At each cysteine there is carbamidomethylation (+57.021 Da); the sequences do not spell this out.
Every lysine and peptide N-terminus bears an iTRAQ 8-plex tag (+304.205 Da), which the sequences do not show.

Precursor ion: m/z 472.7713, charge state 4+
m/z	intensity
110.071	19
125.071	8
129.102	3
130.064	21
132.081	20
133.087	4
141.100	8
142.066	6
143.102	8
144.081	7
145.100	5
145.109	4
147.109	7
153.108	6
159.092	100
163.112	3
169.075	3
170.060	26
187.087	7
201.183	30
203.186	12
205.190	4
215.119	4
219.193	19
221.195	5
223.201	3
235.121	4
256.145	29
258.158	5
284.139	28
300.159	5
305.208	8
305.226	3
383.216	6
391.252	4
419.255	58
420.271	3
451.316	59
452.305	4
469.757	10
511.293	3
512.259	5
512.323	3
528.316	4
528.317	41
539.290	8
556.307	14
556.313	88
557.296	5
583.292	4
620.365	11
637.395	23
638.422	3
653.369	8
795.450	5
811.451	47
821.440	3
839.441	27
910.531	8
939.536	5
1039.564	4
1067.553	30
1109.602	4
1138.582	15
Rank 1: NHPWVEAIWK [high]
Mods: only the fixed ones; Matched intensity: 65%; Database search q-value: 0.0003; Residues whose order the peaks leave open: none
Explained peaks:
110.071	19	imm(H)
125.071	8	unknown
129.102	3	unknown
130.064	21	unknown
132.081	20	unknown
133.087	4	unknown
141.100	8	unknown
142.066	6	unknown
143.102	8	unknown
144.081	7	unknown
145.100	5	unknown
145.109	4	unknown
147.109	7	unknown
153.108	6	unknown
159.092	100	imm(W)
163.112	3	unknown
169.075	3	unknown
170.060	26	unknown
187.087	7	unknown
201.183	30	unknown
203.186	12	unknown
205.190	4	unknown
215.119	4	unknown
219.193	19	unknown
221.195	5	unknown
223.201	3	unknown
235.121	4	unknown
256.145	29	internal PW-28
258.158	5	unknown
284.139	28	internal PW
300.159	5	unknown
305.208	8	unknown
305.226	3	unknown
383.216	6	unknown
391.252	4	unknown
419.255	58	b1
420.271	3	unknown
451.316	59	y1
452.305	4	unknown
469.757	10	b5^2+
511.293	3	unknown
512.259	5	unknown
512.323	3	unknown
528.316	4	unknown
528.317	41	a2
539.290	8	b2-17
556.307	14	unknown
556.313	88	b2
557.296	5	unknown
583.292	4	unknown
620.365	11	y2-17
637.395	23	y2
638.422	3	unknown
653.369	8	b3
795.450	5	unknown
811.451	47	a4
821.440	3	b4-18
839.441	27	b4
910.531	8	unknown
939.536	5	unknown
1039.564	4	a6
1067.553	30	b6
1109.602	4	unknown
1138.582	15	b7

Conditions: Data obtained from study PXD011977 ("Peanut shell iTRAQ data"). Taxon: Arachis hypogaea. The sample: run type: fraction series; material: shell; extract: high-pH reversed-phase peptide fraction; itraq channels: mixed treatment conditions. Protein cleavage by trypsin. The data come from TripleTOF 5600.